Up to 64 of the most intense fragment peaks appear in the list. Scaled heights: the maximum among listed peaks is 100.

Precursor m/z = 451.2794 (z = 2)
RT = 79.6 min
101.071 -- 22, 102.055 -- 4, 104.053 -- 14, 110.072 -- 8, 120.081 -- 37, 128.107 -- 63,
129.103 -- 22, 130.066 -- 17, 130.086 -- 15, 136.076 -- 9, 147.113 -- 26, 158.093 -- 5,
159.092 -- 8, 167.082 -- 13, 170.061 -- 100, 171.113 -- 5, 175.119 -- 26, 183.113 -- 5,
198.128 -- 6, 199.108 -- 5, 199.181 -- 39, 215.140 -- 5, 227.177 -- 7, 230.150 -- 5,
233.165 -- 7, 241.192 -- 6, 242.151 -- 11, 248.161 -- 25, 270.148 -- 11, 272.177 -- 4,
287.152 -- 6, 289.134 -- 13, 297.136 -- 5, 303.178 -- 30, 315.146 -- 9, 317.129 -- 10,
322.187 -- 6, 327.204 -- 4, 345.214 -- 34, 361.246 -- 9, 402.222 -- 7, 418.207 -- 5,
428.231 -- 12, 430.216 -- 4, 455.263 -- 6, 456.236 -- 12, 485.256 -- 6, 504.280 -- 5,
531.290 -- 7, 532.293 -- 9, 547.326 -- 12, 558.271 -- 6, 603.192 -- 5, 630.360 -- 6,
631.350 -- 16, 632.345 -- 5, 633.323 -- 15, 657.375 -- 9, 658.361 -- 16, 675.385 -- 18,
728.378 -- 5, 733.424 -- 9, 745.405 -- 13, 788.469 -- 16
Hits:
1) LLQWITK - 0.99
Modified residues: none
Molecular formula: C44H72N10O10
Theoretical neutral mass: 900.5433 Da
Precursor error: +1.1 ppm
Intensity explained: 30%
Bond coverage: 6 of 6
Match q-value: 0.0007
Order taken from the database: none
Fragment ions: 199.181 [a_2], 147.113 [y_1], 248.161 [y_2], 129.103 [y_1-18], 101.071 [imm(Q)], 675.385 [y_5], 658.361 [y_5-17], 788.469 [y_6], 130.086 [y_1-17], 428.231 [internal LQW], 547.326 [y_4], 361.246 [y_3], 657.375 [y_5-18], 159.092 [imm(W)], 227.177 [b_2], 230.150 [y_2-18]

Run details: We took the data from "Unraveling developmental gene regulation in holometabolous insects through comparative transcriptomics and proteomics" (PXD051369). Species of origin: Bombyx mori. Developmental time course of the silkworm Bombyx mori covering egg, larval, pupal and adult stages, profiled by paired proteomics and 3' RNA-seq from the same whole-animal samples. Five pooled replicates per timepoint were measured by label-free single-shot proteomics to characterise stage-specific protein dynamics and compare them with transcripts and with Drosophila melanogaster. Recorded for this sample: material: whole animal; time: pupa, day 3 post-pupation; stage: pupa. Digested with trypsin. The spectra come from Orbitrap Exploris 480, and fragmentation was by HCD.